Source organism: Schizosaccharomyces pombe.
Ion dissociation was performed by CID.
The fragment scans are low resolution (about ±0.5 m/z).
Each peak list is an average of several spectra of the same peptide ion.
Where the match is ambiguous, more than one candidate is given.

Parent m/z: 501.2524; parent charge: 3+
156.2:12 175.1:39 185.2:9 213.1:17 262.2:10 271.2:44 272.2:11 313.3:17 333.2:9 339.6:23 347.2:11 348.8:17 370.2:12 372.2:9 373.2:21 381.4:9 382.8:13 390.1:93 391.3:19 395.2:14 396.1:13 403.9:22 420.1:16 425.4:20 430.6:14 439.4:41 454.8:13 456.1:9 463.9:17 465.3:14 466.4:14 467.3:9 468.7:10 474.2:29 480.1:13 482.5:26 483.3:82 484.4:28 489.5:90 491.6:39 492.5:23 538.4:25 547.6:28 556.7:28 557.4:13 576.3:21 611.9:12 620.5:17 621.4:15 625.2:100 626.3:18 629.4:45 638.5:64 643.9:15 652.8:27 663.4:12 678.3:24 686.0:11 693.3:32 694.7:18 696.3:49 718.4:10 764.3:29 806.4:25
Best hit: ILNHSQIASM[+15.9949]ESR 0.99
Modifications: oxidation on M10 | Intensity explained: 28% | Bond coverage: 6 of 12 | Organism: Schizosaccharomyces pombe
Explained peaks:
mz,ion
175.1,y1+
262.2,y2+
347.2,b6++
348.8,y6++
373.2,y3-H2O+
403.9,b7++
439.4,b8++
625.2,y5+
626.3,y5+ 13C
638.5,y11++
693.3,b6+
696.3,y6+
806.4,b7+